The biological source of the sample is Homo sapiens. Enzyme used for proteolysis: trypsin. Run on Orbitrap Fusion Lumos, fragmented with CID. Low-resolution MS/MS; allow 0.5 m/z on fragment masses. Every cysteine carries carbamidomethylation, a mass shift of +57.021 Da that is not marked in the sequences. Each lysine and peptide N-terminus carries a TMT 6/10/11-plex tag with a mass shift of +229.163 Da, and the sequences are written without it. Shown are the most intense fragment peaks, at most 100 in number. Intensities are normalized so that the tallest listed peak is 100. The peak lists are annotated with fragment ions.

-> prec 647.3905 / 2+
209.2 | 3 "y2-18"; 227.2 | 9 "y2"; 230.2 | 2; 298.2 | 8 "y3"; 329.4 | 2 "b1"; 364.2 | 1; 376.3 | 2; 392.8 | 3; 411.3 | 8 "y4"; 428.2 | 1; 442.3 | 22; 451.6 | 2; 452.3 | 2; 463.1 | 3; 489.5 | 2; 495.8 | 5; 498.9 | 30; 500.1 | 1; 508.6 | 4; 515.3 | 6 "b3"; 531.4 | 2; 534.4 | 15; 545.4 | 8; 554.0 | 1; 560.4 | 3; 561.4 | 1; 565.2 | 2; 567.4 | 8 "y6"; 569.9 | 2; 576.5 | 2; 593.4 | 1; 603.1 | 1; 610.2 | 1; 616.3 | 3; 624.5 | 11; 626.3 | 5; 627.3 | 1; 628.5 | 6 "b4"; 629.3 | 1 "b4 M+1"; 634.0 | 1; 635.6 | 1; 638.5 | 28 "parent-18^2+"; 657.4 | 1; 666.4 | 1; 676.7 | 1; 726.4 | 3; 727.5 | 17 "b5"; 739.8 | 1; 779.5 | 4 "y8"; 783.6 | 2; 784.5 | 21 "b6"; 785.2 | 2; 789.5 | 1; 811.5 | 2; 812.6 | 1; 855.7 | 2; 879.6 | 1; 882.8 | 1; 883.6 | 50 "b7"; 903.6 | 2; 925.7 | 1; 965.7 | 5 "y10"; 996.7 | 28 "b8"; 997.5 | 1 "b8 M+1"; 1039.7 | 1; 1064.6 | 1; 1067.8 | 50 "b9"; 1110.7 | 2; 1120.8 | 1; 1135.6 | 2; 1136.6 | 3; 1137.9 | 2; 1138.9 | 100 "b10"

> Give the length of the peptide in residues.
The peptide has 11 residues.

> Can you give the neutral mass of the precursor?
First m/z − 1.00728, then × 2: 1292.766 Da.

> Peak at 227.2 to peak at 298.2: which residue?
Gap 71.0: alanine (A), residue mass 71.0.

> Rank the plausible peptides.
VGELVGVLAAH
Confidence: 0.99

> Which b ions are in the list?
b1, b3, b4, b5, b6, b7, b8, b9 and b10.

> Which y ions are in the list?
y2, y3, y4, y6, y8 and y10.

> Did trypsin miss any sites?
It has none.

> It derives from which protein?
Unconventional myosin-Ig (MYO1G, B0I1T2), residues 954 to 964.